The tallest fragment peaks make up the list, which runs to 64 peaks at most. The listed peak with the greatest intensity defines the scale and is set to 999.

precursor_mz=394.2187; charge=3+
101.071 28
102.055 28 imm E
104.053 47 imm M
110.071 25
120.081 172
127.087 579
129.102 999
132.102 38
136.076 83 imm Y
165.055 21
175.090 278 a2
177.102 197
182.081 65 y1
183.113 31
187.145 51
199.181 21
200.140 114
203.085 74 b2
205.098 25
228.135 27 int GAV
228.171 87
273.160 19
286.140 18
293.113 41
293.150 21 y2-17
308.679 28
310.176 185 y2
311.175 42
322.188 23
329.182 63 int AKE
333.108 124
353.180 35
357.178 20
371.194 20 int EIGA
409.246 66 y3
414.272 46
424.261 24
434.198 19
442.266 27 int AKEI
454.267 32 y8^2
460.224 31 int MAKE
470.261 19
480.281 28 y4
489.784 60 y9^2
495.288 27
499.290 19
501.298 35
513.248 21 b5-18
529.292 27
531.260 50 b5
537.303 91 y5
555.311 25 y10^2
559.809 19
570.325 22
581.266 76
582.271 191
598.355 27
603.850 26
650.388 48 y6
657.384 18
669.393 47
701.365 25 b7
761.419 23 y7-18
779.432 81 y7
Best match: AMAKEIGAVKY - 99%
Modifications: none | Matched intensity: 31% | Source protein: Ras-related C3 botulinum toxin substrate 1 (RAC1, P63000) | Protein positions: 144-154 | Neutral mass: 1179.634 Da | Order not shown by the fragments: none

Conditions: Species of origin: Homo sapiens. Sample details: material: prefrontal cortex, sarkosyl-insoluble filament extract; clinical group: FTLD-TDP type C; extract: sarkosyl-insoluble, chymotrypsin digest; fraction: 4. Digestion enzyme: chymotrypsin. Instrument and fragmentation method: Q Exactive Plus, HCD.